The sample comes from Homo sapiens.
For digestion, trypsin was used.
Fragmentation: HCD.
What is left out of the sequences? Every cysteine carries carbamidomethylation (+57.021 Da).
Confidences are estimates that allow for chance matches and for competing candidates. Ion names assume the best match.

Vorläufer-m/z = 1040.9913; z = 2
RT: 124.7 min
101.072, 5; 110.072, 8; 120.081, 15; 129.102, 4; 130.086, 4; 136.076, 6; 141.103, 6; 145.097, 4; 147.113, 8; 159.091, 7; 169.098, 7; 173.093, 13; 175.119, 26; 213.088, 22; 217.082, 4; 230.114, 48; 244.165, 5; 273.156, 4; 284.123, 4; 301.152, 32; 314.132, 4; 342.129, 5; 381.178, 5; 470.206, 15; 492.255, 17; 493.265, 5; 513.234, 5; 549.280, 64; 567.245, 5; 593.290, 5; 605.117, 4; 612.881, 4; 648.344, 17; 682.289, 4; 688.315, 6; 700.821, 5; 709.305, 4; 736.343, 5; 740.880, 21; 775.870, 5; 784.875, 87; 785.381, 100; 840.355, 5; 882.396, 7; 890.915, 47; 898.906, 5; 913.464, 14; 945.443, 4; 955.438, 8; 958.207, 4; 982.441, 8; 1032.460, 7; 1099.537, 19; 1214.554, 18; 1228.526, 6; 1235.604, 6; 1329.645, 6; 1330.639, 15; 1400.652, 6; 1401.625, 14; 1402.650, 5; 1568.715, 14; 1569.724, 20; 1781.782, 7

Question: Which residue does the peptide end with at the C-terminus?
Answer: It is arginine (R).

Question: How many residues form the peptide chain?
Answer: Residue count: 19.

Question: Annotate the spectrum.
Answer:
m/z 785.381: y13²⁺+i
m/z 784.875: y13²⁺
m/z 549.280: y5
m/z 230.114: b3
m/z 890.915: y15²⁺
m/z 301.152: b4
m/z 175.119: y1
m/z 213.088: int. PD
m/z 1569.724: y13+i
m/z 1099.537: y9
m/z 1214.554: y10
m/z 492.255: y4
m/z 648.344: y6
m/z 470.206: int. DPAW
m/z 1568.715: y13
m/z 913.464: y8
m/z 173.093: b2
m/z 982.441: b10
m/z 110.072: Imm-H
m/z 1032.460: parent-NH3²⁺
m/z 882.396: y15-NH3²⁺
m/z 159.091: Imm-W
m/z 169.098: int. AP
m/z 136.076: Imm-Y
m/z 1400.652: y11
m/z 141.103: int. AP-CO
m/z 513.234: b6
m/z 736.343: y12²⁺
m/z 381.178: int. APDP
m/z 700.821: y11²⁺
m/z 101.072: Imm-Q
m/z 775.870: y13-H2O²⁺
m/z 145.097: a2
m/z 273.156: a4
m/z 284.123: int. APD
m/z 682.289: int. PDPAWD

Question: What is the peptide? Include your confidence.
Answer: TAGAPDPAWDWQHVGPGYR, probability 99%

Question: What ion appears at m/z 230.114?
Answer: The peak at m/z 230.114 is assigned to b3, which represents the first 3 residues (TAG), charge 1+.

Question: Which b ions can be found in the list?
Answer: b2, b3, b4, b6 and b10.